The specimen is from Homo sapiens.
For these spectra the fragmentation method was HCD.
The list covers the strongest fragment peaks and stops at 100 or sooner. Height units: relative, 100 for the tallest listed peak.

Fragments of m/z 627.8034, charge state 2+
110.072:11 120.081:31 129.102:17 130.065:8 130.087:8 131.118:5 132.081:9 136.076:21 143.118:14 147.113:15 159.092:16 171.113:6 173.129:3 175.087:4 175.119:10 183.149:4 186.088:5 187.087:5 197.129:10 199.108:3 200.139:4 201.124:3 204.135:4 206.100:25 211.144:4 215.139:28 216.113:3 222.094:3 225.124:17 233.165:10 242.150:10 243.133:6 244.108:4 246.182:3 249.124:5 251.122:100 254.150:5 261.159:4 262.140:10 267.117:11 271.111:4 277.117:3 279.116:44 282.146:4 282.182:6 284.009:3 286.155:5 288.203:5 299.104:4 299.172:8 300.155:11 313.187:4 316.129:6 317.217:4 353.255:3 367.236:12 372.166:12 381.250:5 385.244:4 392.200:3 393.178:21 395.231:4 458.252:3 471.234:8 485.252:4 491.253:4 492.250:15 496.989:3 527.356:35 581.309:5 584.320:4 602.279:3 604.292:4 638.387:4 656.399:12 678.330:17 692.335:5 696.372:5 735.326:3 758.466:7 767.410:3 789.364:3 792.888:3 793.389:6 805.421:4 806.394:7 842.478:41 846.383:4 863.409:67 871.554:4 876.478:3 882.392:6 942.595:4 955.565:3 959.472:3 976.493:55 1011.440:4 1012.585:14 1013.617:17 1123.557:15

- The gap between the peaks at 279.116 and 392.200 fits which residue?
  The observed gap, 113.084, agrees with the residue mass of leucine or isoleucine (L/I), 113.084.

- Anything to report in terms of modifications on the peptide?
  Modifications to report: none.

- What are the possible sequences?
  * MFIGQWVMDK (0.99)

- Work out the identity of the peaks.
  120.081 is immonium F; 129.102 is y1-H2O; 130.087 is y1-NH3; 143.118 is internal-IG-CO; 147.113 is y1; 159.092 is immonium W; 171.113 is internal-IG; 186.088 is internal-GQ; 233.165 is internal-FI-CO; 251.122 is a2; 261.159 is internal-FI; 262.140 is y2; 279.116 is b2; 286.155 is internal-WV; 299.172 is internal-IGQ; 372.166 is internal-GQW; 392.200 is b3; 393.178 is y3; 471.234 is internal-GQWV; 485.252 is internal-IGQW; 492.250 is y4; 678.330 is y5; 789.364 is y6-NH3; 806.394 is y6; 846.383 is y7-NH3; 863.409 is y7; 959.472 is y8-NH3; 976.493 is y8; 1123.557 is y9

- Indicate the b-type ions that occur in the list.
  b2 and b3.

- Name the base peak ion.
  m/z: 251.122 | Ion: a2 | Description: the first 2 residues (MF), charge 1+, minus CO